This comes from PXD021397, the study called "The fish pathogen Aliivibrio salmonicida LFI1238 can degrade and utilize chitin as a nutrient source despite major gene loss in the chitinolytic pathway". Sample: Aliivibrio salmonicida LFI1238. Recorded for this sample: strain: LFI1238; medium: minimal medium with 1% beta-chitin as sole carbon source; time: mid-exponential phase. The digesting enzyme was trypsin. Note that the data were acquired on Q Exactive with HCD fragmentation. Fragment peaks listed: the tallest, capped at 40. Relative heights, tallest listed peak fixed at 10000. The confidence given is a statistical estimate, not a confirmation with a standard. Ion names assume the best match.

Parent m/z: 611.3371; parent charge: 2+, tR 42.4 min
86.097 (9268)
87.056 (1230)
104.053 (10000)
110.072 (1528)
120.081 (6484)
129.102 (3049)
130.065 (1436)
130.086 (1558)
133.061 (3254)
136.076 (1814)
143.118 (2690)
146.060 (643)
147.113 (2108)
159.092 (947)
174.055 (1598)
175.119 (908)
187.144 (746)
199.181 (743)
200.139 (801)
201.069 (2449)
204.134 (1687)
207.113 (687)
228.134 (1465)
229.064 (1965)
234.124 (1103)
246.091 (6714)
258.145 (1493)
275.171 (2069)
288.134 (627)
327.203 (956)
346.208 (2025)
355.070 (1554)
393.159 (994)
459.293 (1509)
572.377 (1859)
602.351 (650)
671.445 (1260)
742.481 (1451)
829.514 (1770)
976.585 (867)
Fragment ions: {"y1 +K": 147.113, "y2 +G": 204.134, "y3 +A": 275.171, "y4 +A": 346.208, "y5 +L": 459.293, "y6 +I": 572.377, "y7 +V": 671.445, "y8 +A": 742.481, "y9 +S": 829.514, "y10 +F": 976.585, "b2 +MN": 246.091, "b3 +F": 393.159, "y1-H2O": 129.102, "y1-NH3": 130.086, "y3-NH3": 258.145, "b2-NH3": 229.064, "imm(L/I)": 86.097, "imm(N)": 87.056, "imm(M)": 104.053, "imm(F)": 120.081}
Candidate peptides:
1. MNFSAVILAAGK	99%
Modified residues: none | Theoretical neutral mass: 1220.6587 Da | Precursor error: +0.8 ppm | Bond coverage: 10 of 11 | Order taken from the database: M1-N2